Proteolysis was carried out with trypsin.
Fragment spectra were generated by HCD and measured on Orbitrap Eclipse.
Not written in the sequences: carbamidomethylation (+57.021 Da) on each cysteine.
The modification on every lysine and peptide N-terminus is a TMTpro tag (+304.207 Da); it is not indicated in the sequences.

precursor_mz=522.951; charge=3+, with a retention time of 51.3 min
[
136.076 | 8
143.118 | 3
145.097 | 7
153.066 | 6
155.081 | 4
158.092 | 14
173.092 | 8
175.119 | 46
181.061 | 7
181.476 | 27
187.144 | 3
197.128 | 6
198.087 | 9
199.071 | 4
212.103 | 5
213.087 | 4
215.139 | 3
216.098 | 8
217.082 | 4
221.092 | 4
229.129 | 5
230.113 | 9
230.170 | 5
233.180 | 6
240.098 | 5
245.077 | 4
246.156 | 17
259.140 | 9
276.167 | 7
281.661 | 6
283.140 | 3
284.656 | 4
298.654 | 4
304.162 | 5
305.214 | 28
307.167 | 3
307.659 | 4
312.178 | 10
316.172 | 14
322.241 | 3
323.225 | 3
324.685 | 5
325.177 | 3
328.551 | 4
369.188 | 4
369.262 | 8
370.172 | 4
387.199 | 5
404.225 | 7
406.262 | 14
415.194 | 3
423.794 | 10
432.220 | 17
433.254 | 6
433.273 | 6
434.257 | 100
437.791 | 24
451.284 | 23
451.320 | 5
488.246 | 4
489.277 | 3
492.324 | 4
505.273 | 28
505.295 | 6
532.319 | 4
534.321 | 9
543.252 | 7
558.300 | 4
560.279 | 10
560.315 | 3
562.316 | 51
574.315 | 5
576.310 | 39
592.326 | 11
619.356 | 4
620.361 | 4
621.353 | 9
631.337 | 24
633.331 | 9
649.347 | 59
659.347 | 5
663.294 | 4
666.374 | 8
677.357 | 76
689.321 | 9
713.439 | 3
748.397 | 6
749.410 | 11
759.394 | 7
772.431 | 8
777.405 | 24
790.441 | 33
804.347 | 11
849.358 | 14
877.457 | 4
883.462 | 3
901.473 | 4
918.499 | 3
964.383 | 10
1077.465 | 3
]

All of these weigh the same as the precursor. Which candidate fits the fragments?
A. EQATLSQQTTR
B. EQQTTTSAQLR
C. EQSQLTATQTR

C, i.e. EQSQLTATQTR. In terms of matched b and y ions, the counts are 6 for A, 4 for B and 12 for C.

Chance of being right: 99%
Peak identities: 434.257 -> b1; 677.357 -> y6; 649.347 -> b3; 562.316 -> b2; 175.119 -> y1; 576.310 -> y5; 790.441 -> y7; 505.273 -> y4; 305.214 -> cleaved tag; 631.337 -> b3-18; 777.405 -> b4; 158.092 -> y1-17; 406.262 -> a1; 749.410 -> a4; 259.140 -> y2-17; 230.113 -> int TQ; 198.087 -> int QS-18; 621.353 -> a3; 534.321 -> a2; 772.431 -> y7-18; 216.098 -> int QS; 173.092 -> int TA; 276.167 -> y2; 404.225 -> y3; 759.394 -> b4-18; 145.097 -> int TA-28; 197.128 -> int LT-18; 212.103 -> int TQ-18; 387.199 -> y3-17; 659.347 -> y6-18; 558.300 -> y5-18; 901.473 -> y8-17; 488.246 -> y4-17; 155.081 -> int TA-18; 918.499 -> y8; 187.144 -> int LT-28; 215.139 -> int LT